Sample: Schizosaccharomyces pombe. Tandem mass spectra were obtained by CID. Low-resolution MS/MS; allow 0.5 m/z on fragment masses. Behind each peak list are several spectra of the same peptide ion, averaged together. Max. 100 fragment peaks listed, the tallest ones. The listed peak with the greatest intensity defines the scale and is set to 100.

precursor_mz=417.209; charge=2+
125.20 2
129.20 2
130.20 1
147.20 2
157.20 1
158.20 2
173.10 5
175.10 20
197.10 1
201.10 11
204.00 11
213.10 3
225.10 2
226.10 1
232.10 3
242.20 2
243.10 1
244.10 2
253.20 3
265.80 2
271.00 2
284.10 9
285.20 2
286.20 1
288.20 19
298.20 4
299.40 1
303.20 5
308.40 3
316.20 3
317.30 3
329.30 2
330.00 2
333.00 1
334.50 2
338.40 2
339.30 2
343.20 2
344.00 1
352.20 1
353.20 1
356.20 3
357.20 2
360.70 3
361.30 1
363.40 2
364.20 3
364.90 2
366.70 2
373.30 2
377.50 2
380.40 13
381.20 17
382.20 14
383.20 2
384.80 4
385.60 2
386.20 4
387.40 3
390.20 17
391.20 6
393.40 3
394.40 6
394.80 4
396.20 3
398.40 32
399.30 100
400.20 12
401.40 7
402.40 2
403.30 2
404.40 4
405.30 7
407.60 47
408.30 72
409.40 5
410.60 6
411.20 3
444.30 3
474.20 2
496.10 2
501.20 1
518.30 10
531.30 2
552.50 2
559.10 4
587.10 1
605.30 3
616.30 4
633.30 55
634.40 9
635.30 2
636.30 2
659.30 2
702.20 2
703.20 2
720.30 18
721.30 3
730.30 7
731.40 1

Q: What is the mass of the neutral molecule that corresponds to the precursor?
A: It is 832.403 Da, since (m/z − 1.00728) × 2 gives that value.

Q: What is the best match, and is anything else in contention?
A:
  LSDQSQR (prob. 99%)

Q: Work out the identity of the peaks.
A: a2 173.10, y1 175.10, b2 201.10, a3 288.20, b3-H2O 298.20, y2 303.20, b3 316.20, y3 390.20, y3 13C 391.20, parent-H2O 2+ 408.30, b4 444.30, y4 518.30, b5 531.30, y5-NH3 616.30, y5 633.30, y5 13C 634.40, b6 659.30, y6 720.30, y6 13C 721.30